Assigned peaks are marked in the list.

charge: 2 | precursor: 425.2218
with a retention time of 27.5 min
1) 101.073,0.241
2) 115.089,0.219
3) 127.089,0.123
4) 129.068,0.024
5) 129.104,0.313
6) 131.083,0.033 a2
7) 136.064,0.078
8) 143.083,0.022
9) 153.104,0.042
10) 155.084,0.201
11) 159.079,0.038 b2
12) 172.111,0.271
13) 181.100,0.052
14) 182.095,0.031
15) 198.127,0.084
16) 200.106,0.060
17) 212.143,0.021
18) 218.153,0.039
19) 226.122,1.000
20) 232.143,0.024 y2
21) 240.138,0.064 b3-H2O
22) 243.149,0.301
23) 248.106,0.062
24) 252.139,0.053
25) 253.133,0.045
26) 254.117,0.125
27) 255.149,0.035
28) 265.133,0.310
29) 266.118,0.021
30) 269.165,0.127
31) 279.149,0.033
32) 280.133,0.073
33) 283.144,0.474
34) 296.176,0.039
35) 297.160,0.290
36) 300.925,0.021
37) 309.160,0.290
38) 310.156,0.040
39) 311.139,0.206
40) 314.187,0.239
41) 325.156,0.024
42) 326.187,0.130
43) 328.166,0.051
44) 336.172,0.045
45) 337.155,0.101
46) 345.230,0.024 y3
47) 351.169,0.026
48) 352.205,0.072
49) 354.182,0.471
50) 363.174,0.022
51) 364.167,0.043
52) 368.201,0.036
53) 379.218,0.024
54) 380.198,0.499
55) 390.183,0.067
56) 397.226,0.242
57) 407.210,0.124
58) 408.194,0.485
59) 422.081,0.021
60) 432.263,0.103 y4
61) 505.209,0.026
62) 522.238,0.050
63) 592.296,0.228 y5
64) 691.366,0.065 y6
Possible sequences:
* GTVC[+57.0215]SIGR [90%]
PTMs: carbamidomethylation on C4
Precursor error: +13.7 ppm
Explained intensity: 7%
Backbone bonds with an ion: 5 of 7
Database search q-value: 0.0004
Observed mass: 848.429 Da
Order not fixed by the main ion series: G1-T2, G7-R8

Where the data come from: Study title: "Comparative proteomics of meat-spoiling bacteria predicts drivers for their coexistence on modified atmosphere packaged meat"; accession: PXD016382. Sample conditions: material: bacterial cells; medium: meat simulation medium; time: exponential growth phase. The peptides come from proteins digested with trypsin. Acquisition: HCD on Q Exactive HF-X.